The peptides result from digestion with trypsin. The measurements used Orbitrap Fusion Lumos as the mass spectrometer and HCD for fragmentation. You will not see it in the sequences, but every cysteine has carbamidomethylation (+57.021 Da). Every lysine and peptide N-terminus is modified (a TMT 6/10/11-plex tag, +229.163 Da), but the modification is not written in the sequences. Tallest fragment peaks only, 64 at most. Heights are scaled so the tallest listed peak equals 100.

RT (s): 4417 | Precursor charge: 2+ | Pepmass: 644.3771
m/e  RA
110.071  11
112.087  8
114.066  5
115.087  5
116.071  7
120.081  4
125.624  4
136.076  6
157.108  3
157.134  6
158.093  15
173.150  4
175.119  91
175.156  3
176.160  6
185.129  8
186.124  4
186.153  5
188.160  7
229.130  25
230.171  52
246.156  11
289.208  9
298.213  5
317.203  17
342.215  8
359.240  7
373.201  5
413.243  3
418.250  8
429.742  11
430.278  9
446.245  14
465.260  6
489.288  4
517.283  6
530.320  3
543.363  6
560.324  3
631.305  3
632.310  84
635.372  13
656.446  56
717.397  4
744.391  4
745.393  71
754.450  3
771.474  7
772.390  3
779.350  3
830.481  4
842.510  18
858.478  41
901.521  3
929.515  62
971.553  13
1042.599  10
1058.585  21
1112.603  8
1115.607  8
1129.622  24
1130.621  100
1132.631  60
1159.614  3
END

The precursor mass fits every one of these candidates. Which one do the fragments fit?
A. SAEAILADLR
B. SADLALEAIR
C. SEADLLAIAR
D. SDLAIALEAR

Answer: C (SEADLLAIAR).

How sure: 99%
Identified fragments:
175.119 → y1
632.310 → b4
745.393 → b5
929.515 → b7
656.446 → y6
230.171 → cleaved tag
858.478 → b6
229.130 → y2-17
842.510 → y8
317.203 → b1
158.093 → y1-17
446.245 → b2
971.553 → y9
635.372 → precursor-18^2
246.156 → y2
1042.599 → b8
430.278 → y4
289.208 → a1
418.250 → a2
185.129 → LA internal
342.215 → y3-17
112.087 → immonium R-17
359.240 → y3
771.474 → y7
517.283 → b3
543.363 → y5
157.134 → LA-28 internal
298.213 → LLA internal
830.481 → a6
489.288 → a3
717.397 → a5
901.521 → a7
157.108 → y1-18
413.243 → ADLL internal
754.450 → y7-17